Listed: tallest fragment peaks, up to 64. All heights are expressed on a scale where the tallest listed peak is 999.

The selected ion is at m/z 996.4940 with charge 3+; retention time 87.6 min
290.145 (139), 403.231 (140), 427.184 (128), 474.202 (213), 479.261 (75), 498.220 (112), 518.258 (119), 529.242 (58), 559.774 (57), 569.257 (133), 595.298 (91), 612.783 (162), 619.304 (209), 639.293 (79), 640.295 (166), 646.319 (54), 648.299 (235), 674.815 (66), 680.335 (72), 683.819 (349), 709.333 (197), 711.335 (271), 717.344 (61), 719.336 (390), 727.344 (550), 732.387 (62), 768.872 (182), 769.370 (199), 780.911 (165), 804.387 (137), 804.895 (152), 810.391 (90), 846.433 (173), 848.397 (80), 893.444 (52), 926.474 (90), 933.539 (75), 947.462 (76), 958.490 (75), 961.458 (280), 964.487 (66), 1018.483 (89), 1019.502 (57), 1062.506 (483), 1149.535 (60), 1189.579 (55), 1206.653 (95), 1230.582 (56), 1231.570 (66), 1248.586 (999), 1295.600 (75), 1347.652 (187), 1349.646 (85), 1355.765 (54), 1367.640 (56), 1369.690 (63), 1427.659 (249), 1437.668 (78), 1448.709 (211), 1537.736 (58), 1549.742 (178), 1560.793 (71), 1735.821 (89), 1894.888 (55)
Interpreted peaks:
m/z 648.299: b12-NH3++
m/z 732.387: y12++
m/z 780.911: y13++
m/z 926.474: b8+
m/z 933.539: y8+
m/z 1149.535: b20-H2O++
m/z 1206.653: y10+
m/z 1295.600: b12-NH3+
m/z 1427.659: b13+
m/z 1560.793: y13+
What it could be:
#1 YSGFTTLRPSAMDPEQC(+57.02)LNFLLDIAK (confidence 60%)
Precursor neutral mass: 2986.460 Da

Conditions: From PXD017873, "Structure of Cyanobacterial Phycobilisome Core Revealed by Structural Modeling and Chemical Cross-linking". Biological source: Synechocystis sp. PCC 6803 substr. GT-S. Digestion was done with trypsin. Analysis was carried out on Q Exactive HF.